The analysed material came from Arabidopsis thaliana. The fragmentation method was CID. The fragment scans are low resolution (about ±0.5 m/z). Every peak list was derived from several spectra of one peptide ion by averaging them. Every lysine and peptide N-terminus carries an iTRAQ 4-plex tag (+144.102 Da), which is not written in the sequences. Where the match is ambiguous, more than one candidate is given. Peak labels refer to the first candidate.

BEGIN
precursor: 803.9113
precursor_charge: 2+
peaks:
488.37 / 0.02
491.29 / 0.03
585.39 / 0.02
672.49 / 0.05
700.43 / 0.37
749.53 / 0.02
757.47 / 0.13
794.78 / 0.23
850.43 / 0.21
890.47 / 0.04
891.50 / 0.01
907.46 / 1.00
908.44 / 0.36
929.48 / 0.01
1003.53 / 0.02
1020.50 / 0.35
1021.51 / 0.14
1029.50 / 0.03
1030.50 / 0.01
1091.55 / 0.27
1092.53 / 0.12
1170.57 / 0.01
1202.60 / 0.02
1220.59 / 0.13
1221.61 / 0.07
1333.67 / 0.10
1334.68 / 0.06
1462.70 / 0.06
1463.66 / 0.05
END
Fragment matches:
ion	m/z
y(5)	491.29
y(9)	850.43
y(10)	907.46
y(11)	1020.50
y(12)	1091.55
y(13)	1220.59
y(14)	1333.67
b(5)	700.43
b(6)	757.47
b(9)	1029.50
y(10)-NH3	890.47
y(11)-NH3	1003.53
y(13)-H2O	1202.60
b(11)-NH3	1170.57
a(3)	488.37
a(5)	672.49
precursor-H2O^2	794.78
y(10)-NH3+i	891.50
y(10)+i	908.44
y(11)+i	1021.51
b(9)+i	1030.50
y(12)+i	1092.53
y(13)+i	1221.61
y(14)+i	1334.68
Top candidate: EIEAIGGNTSASASR
ID confidence: 99%
Competing matches: none close
Mods: only the fixed ones
Backbone bonds with an ion: 8 of 14